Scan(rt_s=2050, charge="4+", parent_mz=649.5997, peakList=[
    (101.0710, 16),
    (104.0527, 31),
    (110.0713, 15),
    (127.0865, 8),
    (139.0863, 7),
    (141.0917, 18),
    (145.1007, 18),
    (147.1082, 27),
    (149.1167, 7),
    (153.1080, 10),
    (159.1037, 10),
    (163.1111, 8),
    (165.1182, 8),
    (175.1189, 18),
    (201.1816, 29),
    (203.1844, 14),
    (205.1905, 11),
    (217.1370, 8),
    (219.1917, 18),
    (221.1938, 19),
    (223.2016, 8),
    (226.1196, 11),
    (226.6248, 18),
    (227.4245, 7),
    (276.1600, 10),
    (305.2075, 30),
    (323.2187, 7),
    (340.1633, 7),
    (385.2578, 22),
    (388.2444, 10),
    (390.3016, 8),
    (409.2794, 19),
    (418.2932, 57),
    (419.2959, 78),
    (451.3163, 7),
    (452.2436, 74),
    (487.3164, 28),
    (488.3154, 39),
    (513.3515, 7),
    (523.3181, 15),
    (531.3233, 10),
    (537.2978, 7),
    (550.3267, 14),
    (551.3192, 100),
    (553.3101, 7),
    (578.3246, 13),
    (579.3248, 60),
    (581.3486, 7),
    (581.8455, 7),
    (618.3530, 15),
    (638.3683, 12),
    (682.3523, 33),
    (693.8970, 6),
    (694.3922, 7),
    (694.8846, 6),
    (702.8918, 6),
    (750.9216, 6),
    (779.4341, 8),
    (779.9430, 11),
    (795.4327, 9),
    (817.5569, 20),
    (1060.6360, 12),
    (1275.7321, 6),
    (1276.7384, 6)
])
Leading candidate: (itraq8)-M(ox)VMIQDGPQNTGADK(itraq8)PLR [very high]
Calculated monoisotopic mass: 2594.3770 Da
Explained intensity: 43%
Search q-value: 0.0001
Order taken from the database: Q5-D6, P8-Q9, G12-D14, P16-L17
Identified fragments: Imm-Q = 101.0710; Imm-M = 104.0527; y_1 = 175.1189; internal PQN = 340.1633; y_3 = 385.2578; y_4++ = 409.2794; b_1 = 452.2436; b_2-CH4SO = 487.3164; a_2 = 523.3181; b_2 = 551.3192; y_8++ = 581.3486; y_8++ M+1 = 581.8455; b_3-CH4SO = 618.3530; y_9++ = 638.3683; b_3 = 682.3523; y_10-NH3++ = 693.8970; y_10-NH3++ M+1 = 694.3922; y_11++ = 750.9216; y_12++ = 779.4341; y_12++ M+1 = 779.9430; b_4 = 795.4327; y_4 = 817.5569; y_7 = 1060.6360; y_9 = 1275.7321; y_9 M+1 = 1276.7384

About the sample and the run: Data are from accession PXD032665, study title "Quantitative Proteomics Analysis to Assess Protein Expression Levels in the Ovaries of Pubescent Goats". The material is from Capra hircus. The sample: strain: Anhui white goat; material: ovary; itraq mix: prepubertal and pubertal ovaries. Proteins were subjected to digestion with trypsin. Measurements were performed with Q Exactive HF as the instrument.